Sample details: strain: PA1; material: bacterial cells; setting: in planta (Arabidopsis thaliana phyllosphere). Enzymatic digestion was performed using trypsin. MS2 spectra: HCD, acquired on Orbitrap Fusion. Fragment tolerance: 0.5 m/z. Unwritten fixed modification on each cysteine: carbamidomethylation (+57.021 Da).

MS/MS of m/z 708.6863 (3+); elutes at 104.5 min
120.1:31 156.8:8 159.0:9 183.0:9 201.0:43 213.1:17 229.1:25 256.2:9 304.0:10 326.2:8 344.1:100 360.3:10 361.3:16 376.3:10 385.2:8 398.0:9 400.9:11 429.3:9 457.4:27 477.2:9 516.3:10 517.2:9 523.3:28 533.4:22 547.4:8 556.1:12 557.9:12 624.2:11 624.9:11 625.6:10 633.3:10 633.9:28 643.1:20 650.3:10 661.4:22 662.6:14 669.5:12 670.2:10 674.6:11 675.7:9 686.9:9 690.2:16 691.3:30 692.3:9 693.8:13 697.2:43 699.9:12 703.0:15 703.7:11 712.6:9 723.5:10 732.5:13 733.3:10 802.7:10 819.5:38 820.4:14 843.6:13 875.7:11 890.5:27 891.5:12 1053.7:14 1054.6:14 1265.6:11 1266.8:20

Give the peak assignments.
ion	m/z
imm F	120.1
a2	201.0
b3	344.1
y2	361.3
a4	429.3
b4	457.4
y4	533.4
y11 2+	633.3
y5	661.4
b13 2+	697.2
precursor-H2O 3+	703.0
b7	712.6
b14-H2O 2+	723.5
y6	732.5
y7	819.5
y7 M+1	820.4
y8	890.5
y8 M+1	891.5
y9 or b10-H2O	1053.7
y11	1265.6

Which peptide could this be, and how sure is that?
DLDIVGVFPDYASAQTAWR [confident]

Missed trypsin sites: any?
No missed cleavages.

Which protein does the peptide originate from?
DUF4170 domain-containing protein (BK022_12385, A0A1S1P095), residues 32 to 50.

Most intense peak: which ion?
Ion: b3. m/z: 344.1. Corresponds to the first 3 residues (DLD), charge 1+.